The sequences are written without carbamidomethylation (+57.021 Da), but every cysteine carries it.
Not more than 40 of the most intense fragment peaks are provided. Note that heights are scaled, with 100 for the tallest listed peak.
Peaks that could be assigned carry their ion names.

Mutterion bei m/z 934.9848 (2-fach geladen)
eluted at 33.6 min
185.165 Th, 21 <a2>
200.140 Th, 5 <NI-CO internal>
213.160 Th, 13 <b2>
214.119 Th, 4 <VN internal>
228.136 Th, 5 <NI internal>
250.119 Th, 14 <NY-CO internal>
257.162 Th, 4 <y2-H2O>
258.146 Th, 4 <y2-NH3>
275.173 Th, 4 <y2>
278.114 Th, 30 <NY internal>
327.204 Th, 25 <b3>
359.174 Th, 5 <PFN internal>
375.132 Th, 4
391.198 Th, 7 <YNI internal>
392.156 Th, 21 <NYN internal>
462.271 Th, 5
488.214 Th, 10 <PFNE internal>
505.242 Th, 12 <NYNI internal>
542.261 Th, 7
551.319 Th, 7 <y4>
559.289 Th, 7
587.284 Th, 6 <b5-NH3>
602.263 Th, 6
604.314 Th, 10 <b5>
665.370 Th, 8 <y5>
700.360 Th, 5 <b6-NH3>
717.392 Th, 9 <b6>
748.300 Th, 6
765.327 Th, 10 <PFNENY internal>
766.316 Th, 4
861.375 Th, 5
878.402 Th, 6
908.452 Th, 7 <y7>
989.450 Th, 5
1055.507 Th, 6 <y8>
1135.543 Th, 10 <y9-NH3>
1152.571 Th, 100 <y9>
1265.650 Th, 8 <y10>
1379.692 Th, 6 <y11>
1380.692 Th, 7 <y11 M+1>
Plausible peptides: {"LVNYNIPFNENYLQK": 0.99}
Elemental formula: C87H129N21O25
Explained intensity: 87%

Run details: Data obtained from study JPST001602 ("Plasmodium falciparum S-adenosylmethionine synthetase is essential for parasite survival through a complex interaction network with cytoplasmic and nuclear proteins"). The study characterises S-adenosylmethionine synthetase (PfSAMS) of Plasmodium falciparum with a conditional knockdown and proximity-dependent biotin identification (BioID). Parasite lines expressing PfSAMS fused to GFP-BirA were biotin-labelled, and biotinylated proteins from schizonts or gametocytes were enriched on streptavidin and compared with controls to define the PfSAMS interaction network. Sample details: organism: Plasmodium falciparum; strain: NF54; extract: streptavidin pull-down of biotinylated proteins; method: nanoLC-MS/MS Orbitrap Exploris 480 DDA positive mode. The protease used was trypsin. Ions fragmented via HCD.